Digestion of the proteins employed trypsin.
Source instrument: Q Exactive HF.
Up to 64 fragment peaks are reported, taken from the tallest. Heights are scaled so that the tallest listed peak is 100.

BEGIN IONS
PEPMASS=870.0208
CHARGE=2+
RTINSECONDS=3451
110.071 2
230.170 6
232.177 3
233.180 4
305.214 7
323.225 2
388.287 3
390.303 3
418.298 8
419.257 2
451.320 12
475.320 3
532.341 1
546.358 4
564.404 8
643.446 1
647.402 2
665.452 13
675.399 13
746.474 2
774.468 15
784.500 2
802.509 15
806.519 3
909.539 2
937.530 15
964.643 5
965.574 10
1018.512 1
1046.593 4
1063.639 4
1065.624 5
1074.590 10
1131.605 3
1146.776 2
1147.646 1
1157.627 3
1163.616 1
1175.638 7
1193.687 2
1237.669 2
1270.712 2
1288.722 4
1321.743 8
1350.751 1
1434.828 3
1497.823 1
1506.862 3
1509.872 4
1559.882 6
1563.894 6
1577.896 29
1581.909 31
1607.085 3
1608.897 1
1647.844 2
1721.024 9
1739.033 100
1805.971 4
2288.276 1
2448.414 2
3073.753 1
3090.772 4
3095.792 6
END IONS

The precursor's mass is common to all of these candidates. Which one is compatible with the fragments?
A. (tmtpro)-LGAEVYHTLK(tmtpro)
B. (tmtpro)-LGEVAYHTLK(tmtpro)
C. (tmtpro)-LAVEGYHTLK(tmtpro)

Candidate A, (tmtpro)-LGAEVYHTLK(tmtpro).

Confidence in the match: very strong
Fragment annotation: 451.320 y1; 564.404 y2; 665.452 y3; 802.509 y4; 965.574 y5; 1193.687 y7; 1321.743 y9; 418.298 b1; 475.320 b2; 546.358 b3; 675.399 b4; 774.468 b5; 937.530 b6; 1074.590 b7; 1175.638 b8; 1288.722 b9; 784.500 y4-18; 1157.627 b8-18; 1270.712 b9-18; 390.303 a1; 647.402 a4; 746.474 a5; 909.539 a6; 1046.593 a7; 1147.646 a8; 1739.033 p; 110.071 imm H; 305.214 tag ion